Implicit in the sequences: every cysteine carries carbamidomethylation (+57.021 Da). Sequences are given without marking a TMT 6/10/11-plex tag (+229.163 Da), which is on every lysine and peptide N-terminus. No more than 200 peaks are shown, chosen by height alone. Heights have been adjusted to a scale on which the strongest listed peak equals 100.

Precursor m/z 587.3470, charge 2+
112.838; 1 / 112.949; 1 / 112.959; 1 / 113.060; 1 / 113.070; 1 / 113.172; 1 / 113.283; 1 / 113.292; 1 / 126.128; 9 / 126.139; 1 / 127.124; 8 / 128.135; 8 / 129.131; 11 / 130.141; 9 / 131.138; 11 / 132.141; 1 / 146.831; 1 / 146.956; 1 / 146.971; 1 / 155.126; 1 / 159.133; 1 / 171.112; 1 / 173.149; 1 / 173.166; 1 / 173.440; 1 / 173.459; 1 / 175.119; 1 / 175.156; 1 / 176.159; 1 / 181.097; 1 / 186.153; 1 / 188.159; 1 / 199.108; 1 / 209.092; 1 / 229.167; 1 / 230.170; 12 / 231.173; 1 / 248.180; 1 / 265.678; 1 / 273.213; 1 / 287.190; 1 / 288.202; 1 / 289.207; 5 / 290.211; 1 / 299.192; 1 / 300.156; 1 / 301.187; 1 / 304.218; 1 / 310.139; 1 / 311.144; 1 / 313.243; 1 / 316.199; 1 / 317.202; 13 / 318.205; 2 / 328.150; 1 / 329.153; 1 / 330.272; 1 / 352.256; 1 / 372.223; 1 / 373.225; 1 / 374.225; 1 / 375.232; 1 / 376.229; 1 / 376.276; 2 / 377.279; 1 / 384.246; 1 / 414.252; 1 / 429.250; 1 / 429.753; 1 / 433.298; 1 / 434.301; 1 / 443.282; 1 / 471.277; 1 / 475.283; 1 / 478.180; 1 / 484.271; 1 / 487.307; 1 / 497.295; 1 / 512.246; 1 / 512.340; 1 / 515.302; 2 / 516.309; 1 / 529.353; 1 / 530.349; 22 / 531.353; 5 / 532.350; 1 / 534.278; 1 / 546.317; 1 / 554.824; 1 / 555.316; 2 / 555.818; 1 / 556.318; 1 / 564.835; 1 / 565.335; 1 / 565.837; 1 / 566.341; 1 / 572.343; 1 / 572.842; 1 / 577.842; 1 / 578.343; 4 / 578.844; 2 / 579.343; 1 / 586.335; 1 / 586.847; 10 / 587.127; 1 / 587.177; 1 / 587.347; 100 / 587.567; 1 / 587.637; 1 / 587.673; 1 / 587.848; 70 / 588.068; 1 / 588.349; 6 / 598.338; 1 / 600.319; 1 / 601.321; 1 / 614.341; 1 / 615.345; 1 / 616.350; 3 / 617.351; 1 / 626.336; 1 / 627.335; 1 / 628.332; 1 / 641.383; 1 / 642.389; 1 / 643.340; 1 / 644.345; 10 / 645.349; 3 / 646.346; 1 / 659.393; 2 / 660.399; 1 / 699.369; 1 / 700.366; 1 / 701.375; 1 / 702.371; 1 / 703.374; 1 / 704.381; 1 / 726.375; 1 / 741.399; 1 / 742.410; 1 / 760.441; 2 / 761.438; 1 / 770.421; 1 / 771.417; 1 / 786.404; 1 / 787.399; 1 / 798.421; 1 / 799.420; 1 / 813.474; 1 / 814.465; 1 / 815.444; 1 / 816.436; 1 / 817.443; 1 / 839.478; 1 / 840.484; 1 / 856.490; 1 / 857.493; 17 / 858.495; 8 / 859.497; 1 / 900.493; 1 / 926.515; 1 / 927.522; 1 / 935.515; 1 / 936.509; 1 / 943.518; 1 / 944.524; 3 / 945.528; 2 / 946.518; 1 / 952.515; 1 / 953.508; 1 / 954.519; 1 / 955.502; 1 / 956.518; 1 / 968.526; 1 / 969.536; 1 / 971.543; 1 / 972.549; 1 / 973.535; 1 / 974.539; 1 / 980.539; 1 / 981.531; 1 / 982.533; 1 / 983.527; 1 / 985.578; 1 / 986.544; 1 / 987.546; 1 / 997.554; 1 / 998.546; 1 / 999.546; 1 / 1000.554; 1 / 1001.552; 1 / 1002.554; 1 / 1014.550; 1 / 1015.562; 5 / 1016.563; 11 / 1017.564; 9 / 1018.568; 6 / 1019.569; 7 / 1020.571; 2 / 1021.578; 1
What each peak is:
- 376.276: y1 +K
- 433.298: y2 +G
- 530.349: y3 +P
- 659.393: y4 +E
- 760.441: y5 +T
- 857.493: y6 +P
- 429.250: y6 2+
- 317.202: b1 +S
- 414.252: b2 +P
- 515.302: b3 +T
- 644.345: b4 +E
- 741.399: b5 +P
- 798.421: b6 +G
- 512.340: y3-H2O
- 641.383: y4-H2O
- 839.478: y6-H2O
- 497.295: b3-H2O
- 626.336: b4-H2O
- 289.207: a1
- 487.307: a3
- 616.350: a4
- 770.421: a6
- 578.343: precursor-H2O 2+
- 587.347: precursor 2+
- 171.112: internal PT-CO
- 181.097: internal PT-H2O
- 199.108: internal PT
- 310.139: internal PTE-H2O
- 328.150: internal PTE
- 230.170: cleaved tag
- 126.128: reporter
- 127.124: reporter
- 128.135: reporter
- 129.131: reporter
- 130.141: reporter
- 131.138: reporter
- 132.141: reporter 13C
- 231.173: cleaved tag 13C
- 290.211: a1 13C
- 311.144: internal PTE-H2O 13C
- 318.205: b1 13C
- 329.153: internal PTE 13C
- 377.279: y1 13C
- 429.753: y6 2+ 13C
- 434.301: y2 13C
- 516.309: b3 13C
- 531.353: y3 13C
- 578.844: precursor-H2O 2+ 13C
- 579.343: precursor-H2O 2+ 13C2
- 617.351: a4 13C
- 627.335: b4-H2O 13C
- 642.389: y4-H2O 13C
- 645.349: b4 13C
- 660.399: y4 13C
- 761.438: y5 13C
- 771.417: a6 13C
- 799.420: b6 13C
- 840.484: y6-H2O 13C
- 858.495: y6 13C
- 859.497: y6 13C2
Interpretation: SPTEPGK (99%)
PTMs: only the fixed ones
Chemical formula: C46[13C]8H90N10[15N]2O16
Calculated monoisotopic mass: 1172.6807 Da
Precursor neutral mass: 1172.679 Da

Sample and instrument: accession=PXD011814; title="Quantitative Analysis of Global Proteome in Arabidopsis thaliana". The sample is from Arabidopsis thaliana. Experimental condition: material: seedling. The proteins had been digested by trypsin. MS/MS on Q Exactive, fragmentation by HCD.